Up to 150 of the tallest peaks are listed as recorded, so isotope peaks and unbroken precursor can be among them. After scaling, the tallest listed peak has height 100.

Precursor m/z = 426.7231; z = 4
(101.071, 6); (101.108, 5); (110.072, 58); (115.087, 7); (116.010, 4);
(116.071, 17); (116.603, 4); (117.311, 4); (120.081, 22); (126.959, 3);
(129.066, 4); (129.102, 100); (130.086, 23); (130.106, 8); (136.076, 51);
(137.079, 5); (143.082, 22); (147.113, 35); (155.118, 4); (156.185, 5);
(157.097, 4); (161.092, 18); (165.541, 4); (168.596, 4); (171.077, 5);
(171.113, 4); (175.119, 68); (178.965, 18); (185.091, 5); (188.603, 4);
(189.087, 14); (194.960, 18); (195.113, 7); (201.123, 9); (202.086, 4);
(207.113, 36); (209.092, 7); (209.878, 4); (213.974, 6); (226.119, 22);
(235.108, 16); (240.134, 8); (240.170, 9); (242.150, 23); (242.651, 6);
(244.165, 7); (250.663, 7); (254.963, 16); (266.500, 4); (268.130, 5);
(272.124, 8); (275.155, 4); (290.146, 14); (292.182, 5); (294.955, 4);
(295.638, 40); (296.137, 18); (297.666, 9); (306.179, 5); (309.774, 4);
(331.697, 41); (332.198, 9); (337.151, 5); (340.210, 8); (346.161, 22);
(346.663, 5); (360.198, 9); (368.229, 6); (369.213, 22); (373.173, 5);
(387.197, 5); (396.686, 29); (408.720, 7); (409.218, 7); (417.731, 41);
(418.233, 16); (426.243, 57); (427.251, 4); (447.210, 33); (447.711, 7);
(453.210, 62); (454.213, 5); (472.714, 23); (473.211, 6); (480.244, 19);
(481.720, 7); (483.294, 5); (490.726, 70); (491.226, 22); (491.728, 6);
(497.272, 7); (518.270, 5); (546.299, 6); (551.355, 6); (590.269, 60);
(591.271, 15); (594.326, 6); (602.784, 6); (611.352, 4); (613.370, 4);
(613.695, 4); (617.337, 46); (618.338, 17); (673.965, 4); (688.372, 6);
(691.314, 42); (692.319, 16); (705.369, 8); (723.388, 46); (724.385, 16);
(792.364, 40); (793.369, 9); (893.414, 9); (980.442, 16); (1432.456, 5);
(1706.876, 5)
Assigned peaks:
ion	m/z
y1	175.119
y2	290.146
y3	453.210
y4	590.269
y4^2+	295.638
y5	691.314
y5^2+	346.161
y6	792.364
y6^2+	396.686
y7	893.414
y7^2+	447.210
y8	980.442
y8^2+	490.726
b2^2+	129.102
b4	483.294
b4^2+	242.150
b5	611.352
b5^2+	306.179
y8-H2O^2+	481.720
y10-NH3^2+	602.784
b2-NH3	240.170
b3-H2O	368.229
b3-NH3	369.213
b5-NH3	594.326
b5-NH3^2+	297.666
b11-H2O^2+	617.337
a1	101.108
int ST-CO	161.092
int ST-H2O	171.077
int ST	189.087
int IS	201.123
int PQ	226.119
imm(Q)	101.071
imm(H)	110.072
imm(Y)	136.076
imm(Y) 13C	137.079
b4^2+ 13C	242.651
y4^2+ 13C	296.137
y5^2+ 13C	346.663
y7^2+ 13C	447.711
y3 13C	454.213
y8^2+ 13C	491.226
y8^2+ 13C2	491.728
y4 13C	591.271
y5 13C	692.319
y6 13C	793.369
Possible identities:
1. KKEPQISTTTHYN[+0.9840]R - near certain
Modified residues: deamidation on N13
Error: -0.3 ppm
Share of listed intensity explained: 58%
Bonds covered: 11 of 13
From protein: Receptor-type tyrosine-protein phosphatase zeta (PTPRZ1, P23471)
Position in protein: 456-469
Observed mass: 1702.863 Da
Stretches of unproven order: E3-P4

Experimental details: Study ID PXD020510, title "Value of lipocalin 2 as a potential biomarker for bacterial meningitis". organism=Homo sapiens. Experimental condition: material: cerebrospinal fluid. Digestion enzyme: trypsin. Which instrument? Q Exactive HF.